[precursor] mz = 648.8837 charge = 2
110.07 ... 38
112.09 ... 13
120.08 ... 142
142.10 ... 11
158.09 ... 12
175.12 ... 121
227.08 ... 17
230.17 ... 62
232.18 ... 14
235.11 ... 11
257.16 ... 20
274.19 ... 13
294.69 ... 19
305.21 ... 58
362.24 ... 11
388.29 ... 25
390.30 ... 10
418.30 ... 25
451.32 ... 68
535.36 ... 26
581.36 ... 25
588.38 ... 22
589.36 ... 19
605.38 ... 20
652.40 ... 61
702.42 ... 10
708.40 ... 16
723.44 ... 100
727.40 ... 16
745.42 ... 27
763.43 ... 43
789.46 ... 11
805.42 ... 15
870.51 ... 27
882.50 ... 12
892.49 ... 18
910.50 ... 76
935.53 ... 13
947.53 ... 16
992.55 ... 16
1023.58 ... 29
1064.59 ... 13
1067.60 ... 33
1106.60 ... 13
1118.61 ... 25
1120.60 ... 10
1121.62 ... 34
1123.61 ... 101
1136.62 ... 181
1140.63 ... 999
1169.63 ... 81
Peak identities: 175.12: y1, 274.19: y2, 708.40: y6, 935.53: y8, 362.24: b1, 589.36: b3, 763.43: b5, 910.50: b6, 1023.58: b7, 158.09: y1-17, 257.16: y2-17, 805.42: y7-17, 745.42: b5-18, 892.49: b6-18, 882.50: a6, 112.09: immonium R-17, 120.08: immonium F, 305.21: tag ion
Matches:
1. [+304.2071]-GLNSSFIVR - 99%
Mods: a TMTpro tag on the N-terminus
Chemical formula: C52[13C]7H98N14[15N]2O16
Calculated monoisotopic mass: 1295.7522 Da
Backbone bonds with an ion: 6 of 8
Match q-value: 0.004
Stretches of unproven order: L2-N3

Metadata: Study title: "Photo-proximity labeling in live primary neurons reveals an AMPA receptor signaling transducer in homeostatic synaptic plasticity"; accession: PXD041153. The sample: organism: Rattus norvegicus; material: primary neurons. Digestion enzyme: trypsin. MS used: Orbitrap Exploris 480. These are deconvoluted peaks, so an ion of higher charge, the precursor included, can appear at its 1+ m/z.